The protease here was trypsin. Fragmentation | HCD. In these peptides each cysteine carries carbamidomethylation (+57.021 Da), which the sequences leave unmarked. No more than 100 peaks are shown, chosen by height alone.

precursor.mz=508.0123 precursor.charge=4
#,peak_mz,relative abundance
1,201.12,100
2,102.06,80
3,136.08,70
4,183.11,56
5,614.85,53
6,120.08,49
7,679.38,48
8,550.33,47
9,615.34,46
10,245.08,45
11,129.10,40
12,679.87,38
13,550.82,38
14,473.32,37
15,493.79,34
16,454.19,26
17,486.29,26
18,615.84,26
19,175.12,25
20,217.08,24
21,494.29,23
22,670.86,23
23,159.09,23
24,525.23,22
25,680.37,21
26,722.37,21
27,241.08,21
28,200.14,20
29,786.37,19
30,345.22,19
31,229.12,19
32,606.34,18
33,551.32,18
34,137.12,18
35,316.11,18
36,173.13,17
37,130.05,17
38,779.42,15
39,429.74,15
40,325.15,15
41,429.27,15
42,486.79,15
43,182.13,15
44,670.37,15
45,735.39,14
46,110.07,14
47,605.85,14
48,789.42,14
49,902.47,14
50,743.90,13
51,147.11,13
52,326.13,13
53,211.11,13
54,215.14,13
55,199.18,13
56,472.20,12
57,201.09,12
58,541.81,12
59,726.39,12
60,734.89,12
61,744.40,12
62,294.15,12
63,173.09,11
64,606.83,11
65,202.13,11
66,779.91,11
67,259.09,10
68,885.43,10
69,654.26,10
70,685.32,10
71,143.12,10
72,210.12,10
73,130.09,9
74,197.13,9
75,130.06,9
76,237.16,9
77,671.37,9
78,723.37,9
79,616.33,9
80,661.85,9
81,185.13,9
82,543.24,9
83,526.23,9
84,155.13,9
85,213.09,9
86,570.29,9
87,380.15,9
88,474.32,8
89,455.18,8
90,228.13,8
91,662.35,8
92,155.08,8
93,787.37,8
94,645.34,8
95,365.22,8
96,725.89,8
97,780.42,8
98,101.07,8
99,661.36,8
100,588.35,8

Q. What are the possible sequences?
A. {"QVDEAEEEIERLDGLRK": "99%"}

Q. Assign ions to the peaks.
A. 101.07 is a1; 102.06 is E immonium; 129.10 is y1-H2O; 130.09 is y1-NH3; 147.11 is y1; 200.14 is a2; 210.12 is b2-H2O; 211.11 is b2-NH3; 228.13 is b2; 237.16 is y4++; 316.11 is internal DEA; 325.15 is b3-H2O; 326.13 is b3-NH3; 429.27 is y7++; 454.19 is b4-H2O; 472.20 is b4; 473.32 is y4; 474.32 is y4 isotope; 493.79 is y8++; 494.29 is y8++ isotope; 525.23 is b5-H2O; 543.24 is b5; 550.33 is y9++; 588.35 is y5; 605.85 is y10-H2O++; 606.34 is y10-NH3++; 606.83 is y10-NH3++ isotope; 614.85 is y10++; 670.37 is y11-H2O++; 670.86 is y11-NH3++; 671.37 is y11-NH3++ isotope; 679.38 is y11++; 679.87 is y11++ isotope; 680.37 is y11++ 2nd isotope; 734.89 is y12-H2O++; 735.39 is y12-NH3++; 743.90 is y12++; 744.40 is y12++ isotope; 779.42 is y13++; 779.91 is y13++ isotope; 780.42 is y13++ 2nd isotope

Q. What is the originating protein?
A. Cingulin (CGN, Q9P2M7), residues 1113 to 1129.

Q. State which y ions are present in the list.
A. y1, y4, y5, y7, y8, y9, y10, y11, y12 and y13.

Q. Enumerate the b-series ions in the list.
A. b2, b4 and b5.